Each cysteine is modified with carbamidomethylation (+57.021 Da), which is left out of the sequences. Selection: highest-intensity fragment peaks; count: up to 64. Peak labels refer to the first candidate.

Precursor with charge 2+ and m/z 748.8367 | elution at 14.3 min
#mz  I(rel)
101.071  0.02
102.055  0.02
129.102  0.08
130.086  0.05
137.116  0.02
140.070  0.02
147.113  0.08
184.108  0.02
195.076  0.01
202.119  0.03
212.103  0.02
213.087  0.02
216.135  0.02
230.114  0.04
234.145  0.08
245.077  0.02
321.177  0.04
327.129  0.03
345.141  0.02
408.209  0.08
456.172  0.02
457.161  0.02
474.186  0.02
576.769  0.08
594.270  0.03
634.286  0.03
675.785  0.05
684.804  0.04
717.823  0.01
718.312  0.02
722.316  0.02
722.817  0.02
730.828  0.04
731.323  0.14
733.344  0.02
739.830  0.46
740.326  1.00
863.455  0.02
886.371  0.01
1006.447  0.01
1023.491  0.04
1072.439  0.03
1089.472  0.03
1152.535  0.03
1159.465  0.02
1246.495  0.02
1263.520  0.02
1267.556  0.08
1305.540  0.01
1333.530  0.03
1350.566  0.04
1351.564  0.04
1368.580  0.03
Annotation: 101.071 [a1+], 102.055 [imm E], 129.102 [y1-H2O+], 130.086 [y1-NH3+], 147.113 [y1+], 202.119 [a2+], 212.103 [b2-H2O+], 213.087 [b2-NH3+], 216.135 [y2-H2O+], 230.114 [b2+], 234.145 [y2+], 245.077 [int DE], 321.177 [y3+], 327.129 [b3-H2O+], 345.141 [b3+], 408.209 [y4+], 456.172 [b4-H2O+], 457.161 [b4-NH3+], 474.186 [b4+], 576.769 [y10++], 594.270 [y6+], 634.286 [y11++], 675.785 [b12++], 684.804 [y12++], 733.344 [y7-NH3+], 739.830 [parent-H2O++], 740.326 [parent-NH3++], 863.455 [y8+], 886.371 [b7-NH3+], 1006.447 [y9-NH3+], 1023.491 [y9+], 1072.439 [b9-NH3+], 1089.472 [b9+], 1152.535 [y10+], 1159.465 [b10-NH3+], 1246.495 [b11-NH3+], 1263.520 [b11+], 1267.556 [y11+], 1333.530 [b12-NH3+], 1350.566 [b12+], 1351.564 [y12-NH3+], 1368.580 [y12+]
Proposed peptide: QTDECIRGESSSK [0.99]
PTMs: only the fixed ones
Formula: C57H97N19O26S
Calculated monoisotopic mass: 1495.6573 Da
Error: +1.0 ppm
Share of listed intensity explained: 89%
Precursor neutral mass: 1495.659 Da
Stretches of unproven order: I6-R7, G8-E9

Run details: Material from Homo sapiens was analysed. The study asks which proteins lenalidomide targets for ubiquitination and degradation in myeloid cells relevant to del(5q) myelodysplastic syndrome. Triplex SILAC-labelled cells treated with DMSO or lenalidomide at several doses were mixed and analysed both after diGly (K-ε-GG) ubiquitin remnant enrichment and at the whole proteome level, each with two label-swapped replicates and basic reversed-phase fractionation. Recorded for this sample: extract: whole proteome; method: triplex SILAC (light/medium/heavy), basic reversed-phase fractionation, Q Exactive; silac mix: light lenalidomide 1 uM, medium lenalidomide 10 uM, heavy DMSO; fraction: 04. The sample was digested using trypsin. Method used for fragmentation: HCD.